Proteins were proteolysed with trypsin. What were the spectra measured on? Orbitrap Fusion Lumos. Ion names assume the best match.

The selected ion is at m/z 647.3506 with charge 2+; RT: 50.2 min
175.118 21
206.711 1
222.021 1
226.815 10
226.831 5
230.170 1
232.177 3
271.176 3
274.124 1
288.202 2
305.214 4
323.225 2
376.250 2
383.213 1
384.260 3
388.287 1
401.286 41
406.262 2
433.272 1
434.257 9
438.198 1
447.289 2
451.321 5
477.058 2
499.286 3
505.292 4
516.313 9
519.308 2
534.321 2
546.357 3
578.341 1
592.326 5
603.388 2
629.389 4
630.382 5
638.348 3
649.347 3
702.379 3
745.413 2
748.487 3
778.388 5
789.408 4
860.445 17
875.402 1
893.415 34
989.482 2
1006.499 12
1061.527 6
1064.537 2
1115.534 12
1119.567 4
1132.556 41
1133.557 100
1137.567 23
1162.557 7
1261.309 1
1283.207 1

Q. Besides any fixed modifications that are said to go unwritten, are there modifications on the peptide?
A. Yes, the peptide bears a TMTpro tag on the N-terminus.

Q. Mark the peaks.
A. 175.118 [y1 +R], 288.202 [y2 +L], 401.286 [y3 +L], 516.313 [y4 +D], 702.379 [y6 +GE], 789.408 [y7 +S], 860.445 [y8 +A], 434.257 [b1 +(+304.21)-E], 505.292 [b2 +A], 592.326 [b3 +S], 649.347 [b4 +G], 778.388 [b5 +E], 893.415 [b6 +D], 1006.499 [b7 +L], 271.176 [y2-NH3], 384.260 [y3-NH3], 499.286 [y4-NH3], 875.402 [b6-H2O], 406.262 [a1], 638.348 [parent-H2O(2+)], 305.214 [cleaved tag]

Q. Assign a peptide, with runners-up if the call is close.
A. (+304.21)-EASGEDLLR (secure)

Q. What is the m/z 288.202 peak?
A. The ion at m/z 288.202 is y2, corresponding to the last 2 residues (LR), charge 1+.

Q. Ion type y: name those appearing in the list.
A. y1, y2, y3, y4, y6, y7 and y8.

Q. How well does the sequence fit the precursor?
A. The m/z calculates to 647.3521, so the error is -2.3 ppm.

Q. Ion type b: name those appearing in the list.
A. b1, b2, b3, b4, b5, b6 and b7.